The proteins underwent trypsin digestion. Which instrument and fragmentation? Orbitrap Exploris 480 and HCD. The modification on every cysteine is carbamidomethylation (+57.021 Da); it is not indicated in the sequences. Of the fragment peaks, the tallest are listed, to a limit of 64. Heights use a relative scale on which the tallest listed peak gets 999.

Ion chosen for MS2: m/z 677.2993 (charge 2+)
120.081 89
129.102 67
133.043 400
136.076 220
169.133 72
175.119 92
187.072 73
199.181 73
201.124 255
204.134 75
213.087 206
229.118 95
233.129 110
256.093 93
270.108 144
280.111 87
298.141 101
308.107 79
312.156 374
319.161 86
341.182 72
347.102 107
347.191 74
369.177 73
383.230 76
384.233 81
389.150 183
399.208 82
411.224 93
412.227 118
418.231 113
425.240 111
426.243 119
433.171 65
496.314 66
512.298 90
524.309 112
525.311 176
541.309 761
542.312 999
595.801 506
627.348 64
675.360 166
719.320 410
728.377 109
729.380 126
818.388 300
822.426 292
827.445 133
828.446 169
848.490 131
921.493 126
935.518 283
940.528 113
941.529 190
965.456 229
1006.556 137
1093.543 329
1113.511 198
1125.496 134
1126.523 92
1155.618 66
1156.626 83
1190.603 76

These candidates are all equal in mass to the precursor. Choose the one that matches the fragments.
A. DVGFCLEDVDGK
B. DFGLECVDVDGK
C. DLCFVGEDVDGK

C, DLCFVGEDVDGK.

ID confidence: 0.90
Annotated peaks: 120.081 imm F, 129.102 y1-H2O+, 133.043 imm C(cam), 201.124 a2+, 204.134 y2+, 229.118 b2+, 319.161 y3+, 389.150 b3+, 418.231 y4+, 719.320 y7+, 818.388 y8+, 965.456 y9+, 1125.496 y10+